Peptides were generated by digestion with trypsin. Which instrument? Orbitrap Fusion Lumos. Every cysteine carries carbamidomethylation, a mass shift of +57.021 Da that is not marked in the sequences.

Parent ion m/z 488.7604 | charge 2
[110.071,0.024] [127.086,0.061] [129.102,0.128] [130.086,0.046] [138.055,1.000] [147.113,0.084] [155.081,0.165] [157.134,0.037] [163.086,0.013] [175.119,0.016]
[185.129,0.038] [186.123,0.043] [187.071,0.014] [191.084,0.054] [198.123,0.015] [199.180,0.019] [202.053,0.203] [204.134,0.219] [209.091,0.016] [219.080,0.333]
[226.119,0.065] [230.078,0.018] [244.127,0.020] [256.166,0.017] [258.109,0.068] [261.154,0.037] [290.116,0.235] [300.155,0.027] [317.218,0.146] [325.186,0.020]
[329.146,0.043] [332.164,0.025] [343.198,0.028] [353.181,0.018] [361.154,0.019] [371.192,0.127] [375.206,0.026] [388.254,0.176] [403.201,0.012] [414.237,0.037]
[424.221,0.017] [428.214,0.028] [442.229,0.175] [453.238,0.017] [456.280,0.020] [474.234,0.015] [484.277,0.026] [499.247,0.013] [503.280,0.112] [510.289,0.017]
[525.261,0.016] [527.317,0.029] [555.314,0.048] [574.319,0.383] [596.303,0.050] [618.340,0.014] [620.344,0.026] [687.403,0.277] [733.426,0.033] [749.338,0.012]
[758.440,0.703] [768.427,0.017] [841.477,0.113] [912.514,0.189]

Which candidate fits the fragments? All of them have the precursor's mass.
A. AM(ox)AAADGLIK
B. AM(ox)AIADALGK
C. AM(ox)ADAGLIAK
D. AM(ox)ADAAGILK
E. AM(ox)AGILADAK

B, AM(ox)AIADALGK.

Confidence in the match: almost certain, 99%
Labelled peaks: 129.102 is y1-H2O, 130.086 is y1-NH3, 147.113 is y1, 155.081 is b2-CH4SO, 157.134 is int AI-CO, 185.129 is int AI, 186.123 is y2-H2O, 187.071 is int AD, 191.084 is a2, 204.134 is y2, 219.080 is b2, 226.119 is b3-CH4SO, 256.166 is int AIA, 258.109 is int ADA, 290.116 is b3, 300.155 is int IAD, 317.218 is y3, 332.164 is int M(ox)AI, 371.192 is int AIAD, 375.206 is a4, 388.254 is y4, 403.201 is b4, 453.238 is y9++, 474.234 is b5, 503.280 is y5, 574.319 is y6, 596.303 is b7-CH4SO, 687.403 is y7, 758.440 is y8, 841.477 is y9-CH4SO